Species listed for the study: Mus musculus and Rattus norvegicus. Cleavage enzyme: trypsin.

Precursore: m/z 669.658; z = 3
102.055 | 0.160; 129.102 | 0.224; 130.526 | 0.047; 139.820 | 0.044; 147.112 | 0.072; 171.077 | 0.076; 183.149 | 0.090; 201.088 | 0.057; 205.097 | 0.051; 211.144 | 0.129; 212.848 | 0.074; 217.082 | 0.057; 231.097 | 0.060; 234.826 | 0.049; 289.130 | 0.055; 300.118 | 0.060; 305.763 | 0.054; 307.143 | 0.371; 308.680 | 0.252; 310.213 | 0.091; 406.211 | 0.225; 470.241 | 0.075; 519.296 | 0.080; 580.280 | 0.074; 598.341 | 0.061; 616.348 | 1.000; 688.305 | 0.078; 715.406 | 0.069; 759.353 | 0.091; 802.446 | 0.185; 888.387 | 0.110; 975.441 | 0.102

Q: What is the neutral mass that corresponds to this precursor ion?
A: It is 2005.952 Da, since (m/z − 1.00728) × 3 gives that value.

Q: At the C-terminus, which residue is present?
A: It is lysine (K).

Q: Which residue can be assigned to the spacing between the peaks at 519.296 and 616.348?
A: The interval measures 97.052 and matches proline (P), residue mass 97.053.

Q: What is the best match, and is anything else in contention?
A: {"VKEDSEAESTESVPLVC(+57.02)K": "99%"}

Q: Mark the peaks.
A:
616.348,y5
307.143,y2
308.680,y5^2
406.211,y3
129.102,y1-H2O
802.446,y7
102.055,imm E
211.144,b2-NH3
888.387,b8
975.441,b9
759.353,b7
310.213,internal VPL
519.296,y4
688.305,b6
470.241,internal PLVC(+57.02)
147.112,y1
715.406,y6
231.097,internal TE
201.088,internal EA
217.082,internal SE
289.130,y2-H2O

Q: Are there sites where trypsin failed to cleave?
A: Number missed: 1, directly after K2.